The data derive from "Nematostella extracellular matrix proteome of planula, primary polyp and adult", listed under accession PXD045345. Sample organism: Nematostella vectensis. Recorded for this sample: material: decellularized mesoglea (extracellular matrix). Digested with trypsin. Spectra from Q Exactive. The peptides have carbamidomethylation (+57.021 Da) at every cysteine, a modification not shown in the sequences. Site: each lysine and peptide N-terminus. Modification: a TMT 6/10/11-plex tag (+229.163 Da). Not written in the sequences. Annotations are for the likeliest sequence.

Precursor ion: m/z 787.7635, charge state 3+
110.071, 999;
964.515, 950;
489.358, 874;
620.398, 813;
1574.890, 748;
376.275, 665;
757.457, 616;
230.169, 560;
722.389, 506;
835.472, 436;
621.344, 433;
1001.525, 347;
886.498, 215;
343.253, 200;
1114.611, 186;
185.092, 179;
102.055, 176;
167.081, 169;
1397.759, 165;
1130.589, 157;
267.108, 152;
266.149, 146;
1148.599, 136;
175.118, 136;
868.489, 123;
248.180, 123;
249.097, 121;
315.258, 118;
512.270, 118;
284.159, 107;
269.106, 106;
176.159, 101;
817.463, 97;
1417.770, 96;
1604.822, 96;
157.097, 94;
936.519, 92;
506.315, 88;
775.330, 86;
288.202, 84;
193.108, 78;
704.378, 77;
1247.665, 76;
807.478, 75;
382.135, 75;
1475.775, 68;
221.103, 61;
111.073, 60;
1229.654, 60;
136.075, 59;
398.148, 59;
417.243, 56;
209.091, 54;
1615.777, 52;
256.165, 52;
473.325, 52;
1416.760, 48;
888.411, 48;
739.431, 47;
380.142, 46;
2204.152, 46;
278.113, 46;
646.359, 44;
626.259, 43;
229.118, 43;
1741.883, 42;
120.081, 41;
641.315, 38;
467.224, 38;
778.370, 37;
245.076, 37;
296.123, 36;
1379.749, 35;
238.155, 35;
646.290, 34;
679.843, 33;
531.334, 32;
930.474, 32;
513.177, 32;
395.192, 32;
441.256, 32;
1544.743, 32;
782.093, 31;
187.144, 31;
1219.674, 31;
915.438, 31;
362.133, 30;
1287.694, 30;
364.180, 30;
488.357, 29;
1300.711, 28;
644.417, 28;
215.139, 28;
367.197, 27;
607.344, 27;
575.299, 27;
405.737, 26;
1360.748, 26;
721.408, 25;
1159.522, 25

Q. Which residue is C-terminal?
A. K, that is, lysine.

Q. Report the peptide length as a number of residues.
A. Its length is 16 residues.

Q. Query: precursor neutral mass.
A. 2360.269 Da, which is the difference m/z − 1.00728 multiplied by 3.

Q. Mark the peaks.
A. 376.275 (y1), 489.358 (y2), 620.398 (y3), 757.457 (y4), 886.498 (y5), 1001.525 (y6), 1114.611 (y7), 607.344 (y8++), 1300.711 (y9), 1397.759 (y10), 343.253 (b1), 506.315 (b2), 621.344 (b3), 722.389 (b4), 835.472 (b5), 964.515 (b6), 1148.599 (b8), 1247.665 (b9), 1360.748 (b10), 1475.775 (b11), 1604.822 (b12), 1741.883 (b13), 868.489 (y5-H2O), 1379.749 (y10-H2O), 704.378 (b4-H2O), 817.463 (b5-H2O), 1130.589 (b8-H2O), 1229.654 (b9-H2O), 315.258 (a1), 807.478 (a5), 936.519 (a6), 1219.674 (a9), 157.097 (int. PS-CO), 167.081 (int. PS-H2O), 185.092 (int. PS), 187.144 (int. TI-CO), 215.139 (int. TI), 229.118 (int. ID), 245.076 (int. DE), 249.097 (int. EH-H2O), 266.149 (int. PSV-H2O), 267.108 (int. EH), 269.106 (int. HM), 284.159 (int. PSV), 362.133 (int. YDT-H2O), 380.142 (int. YDT), 382.135 (int. DEH), 398.148 (int. EHM), 512.270 (int. PSVID), 513.177 (int. DEHM), 641.315 (int. PSVIDE), 102.055 (immonium E), 110.071 (immonium H), 136.075 (immonium Y), 230.169 (cleaved tag), 111.073 (immonium H iso1)

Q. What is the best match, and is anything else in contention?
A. LYDTIEPSVIDEHMLK - 0.99

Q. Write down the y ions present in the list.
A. y1, y2, y3, y4, y5, y6, y7, y8, y9 and y10.

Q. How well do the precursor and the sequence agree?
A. -0.7 ppm, based on a calculated m/z of 787.7641.

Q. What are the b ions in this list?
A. b1, b2, b3, b4, b5, b6, b8, b9, b10, b11, b12 and b13.